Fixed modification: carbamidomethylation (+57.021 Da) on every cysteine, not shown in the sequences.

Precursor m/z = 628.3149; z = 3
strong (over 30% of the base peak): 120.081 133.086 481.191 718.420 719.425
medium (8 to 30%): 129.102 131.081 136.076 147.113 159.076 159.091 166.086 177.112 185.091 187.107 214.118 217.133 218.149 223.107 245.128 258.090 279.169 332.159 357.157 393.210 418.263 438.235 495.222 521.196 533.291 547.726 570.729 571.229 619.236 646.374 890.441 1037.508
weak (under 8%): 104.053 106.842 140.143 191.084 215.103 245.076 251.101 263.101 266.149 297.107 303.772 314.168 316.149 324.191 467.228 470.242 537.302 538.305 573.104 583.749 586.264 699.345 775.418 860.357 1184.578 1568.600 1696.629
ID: SAAPCVLFFDELDSIAK
Probability correct: 0.99
Competing matches: none
Modified residues: only the fixed ones
Molecular formula: C85H131N19O27S
Calculated monoisotopic mass: 1881.9183 Da
Matched intensity: 33%
Bond coverage: 11 of 16
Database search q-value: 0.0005
Ions assigned: [(147.113, "y1+"), (218.149, "y2+"), (418.263, "y4+"), (533.291, "y5+"), (646.374, "y6+"), (775.418, "y7+"), (890.441, "y8+"), (1037.508, "y9+"), (1184.578, "y10+"), (159.076, "b2+"), (586.264, "b6+"), (699.345, "b7+"), (129.102, "y1-H2O+"), (131.081, "a2+"), (316.149, "LDS internal"), (357.157, "PCV internal"), (470.242, "PCVL internal"), (120.081, "immonium F")]

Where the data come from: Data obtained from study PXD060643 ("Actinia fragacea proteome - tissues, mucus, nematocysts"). Sample from Actinia fragacea. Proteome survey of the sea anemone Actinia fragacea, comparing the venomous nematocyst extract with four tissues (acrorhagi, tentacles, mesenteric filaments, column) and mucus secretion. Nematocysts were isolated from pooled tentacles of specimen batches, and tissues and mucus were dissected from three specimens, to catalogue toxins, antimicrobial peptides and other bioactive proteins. The sample: material: nematocysts; extract: SDT buffer protein extract, trypsin digest. Digestion enzyme: trypsin. The measurements were made on Q Exactive HF.